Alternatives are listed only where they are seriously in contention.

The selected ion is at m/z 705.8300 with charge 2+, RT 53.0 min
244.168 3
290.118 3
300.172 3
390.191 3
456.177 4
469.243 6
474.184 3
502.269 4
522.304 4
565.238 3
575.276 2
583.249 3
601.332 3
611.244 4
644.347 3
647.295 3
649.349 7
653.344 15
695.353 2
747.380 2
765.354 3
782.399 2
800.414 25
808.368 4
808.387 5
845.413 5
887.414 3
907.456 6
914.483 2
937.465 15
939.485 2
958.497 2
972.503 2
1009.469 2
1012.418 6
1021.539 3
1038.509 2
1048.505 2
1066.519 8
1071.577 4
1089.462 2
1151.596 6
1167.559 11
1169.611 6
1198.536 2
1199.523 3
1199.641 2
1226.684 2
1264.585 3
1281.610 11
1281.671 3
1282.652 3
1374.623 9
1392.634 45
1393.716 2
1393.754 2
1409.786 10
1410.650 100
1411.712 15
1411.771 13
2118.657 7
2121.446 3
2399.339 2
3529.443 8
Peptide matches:
* ENTEHFMSLFR (almost certain, 99%)
Chemical formula: C62H91N17O19S
Calculated monoisotopic mass: 1409.6398 Da
Error: +4.0 ppm
Matched intensity: 48%
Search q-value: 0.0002
Observed mass: 1409.645 Da
Peak identities: b4-H2O (456.18); y7^2+ (469.24); b4 (474.18); y4 (522.30); y9-H2O^2+ (575.28); a5 (583.25); b5 (611.24); y5 (653.34); y6-H2O (782.40); y6 (800.41); y7 (937.47); y8-H2O (1048.51); y8 (1066.52); b9 (1089.46); y9 (1167.56); y10-NH3 (1264.59); y10 (1281.61); prec (1410.65)

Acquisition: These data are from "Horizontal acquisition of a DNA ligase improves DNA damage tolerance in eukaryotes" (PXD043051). The sample was taken from Adineta vaga. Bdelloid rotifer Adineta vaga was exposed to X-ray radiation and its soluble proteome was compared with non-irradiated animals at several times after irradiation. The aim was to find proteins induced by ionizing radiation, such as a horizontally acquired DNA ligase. Experimental condition: material: whole animal soluble protein extract. Proteolysis was carried out with trypsin. What were the spectra measured on? timsTOF Pro.